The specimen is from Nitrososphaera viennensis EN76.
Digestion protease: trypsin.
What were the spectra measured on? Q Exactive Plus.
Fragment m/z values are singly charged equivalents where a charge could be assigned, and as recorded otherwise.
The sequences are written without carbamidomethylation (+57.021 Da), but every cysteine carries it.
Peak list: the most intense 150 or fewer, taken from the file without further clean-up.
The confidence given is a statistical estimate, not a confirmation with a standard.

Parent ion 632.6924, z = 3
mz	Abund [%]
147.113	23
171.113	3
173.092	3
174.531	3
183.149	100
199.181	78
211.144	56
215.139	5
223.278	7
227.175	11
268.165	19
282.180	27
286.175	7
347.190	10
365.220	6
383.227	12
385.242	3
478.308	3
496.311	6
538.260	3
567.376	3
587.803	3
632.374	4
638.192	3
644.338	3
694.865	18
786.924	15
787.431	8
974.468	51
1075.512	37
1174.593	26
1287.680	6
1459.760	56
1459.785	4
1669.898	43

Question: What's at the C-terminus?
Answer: K (lysine).

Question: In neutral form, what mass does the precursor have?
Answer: Multiplying (m/z − 1.00728) by 3 gives a neutral mass of 1895.055 Da.

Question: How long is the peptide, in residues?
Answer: Length: 17 residues.

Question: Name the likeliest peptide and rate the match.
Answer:
1) LIPLATLVTPNRMEAEK (confident, 99%)

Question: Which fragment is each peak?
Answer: 147.113 y1, 173.092 int AT, 183.149 int IP-CO, 199.181 a2, 211.144 int IP, 215.139 int TL, 227.175 b2, 268.165 int LAT-H2O, 282.180 int PLA, 286.175 int LAT, 347.190 y3, 383.227 int PLAT, 385.242 int ATLV, 496.311 int PLATL, 538.260 y9++, 587.803 y10++, 644.338 y11++, 694.865 y12++, 786.924 y14++, 787.431 y14++ iso1, 974.468 y8, 1075.512 y9, 1174.593 y10, 1287.680 y11, 1459.760 y13, 1669.898 y15

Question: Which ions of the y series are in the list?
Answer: y1, y3, y8, y9, y10, y11, y12, y13, y14 and y15.

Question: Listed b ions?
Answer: b2.

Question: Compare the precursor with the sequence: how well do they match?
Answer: Error +0.2 ppm vs. calculated m/z 632.6923.

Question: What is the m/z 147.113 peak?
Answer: m/z 147.113 is assigned as y1, that is, the last residue (K), charge 1+.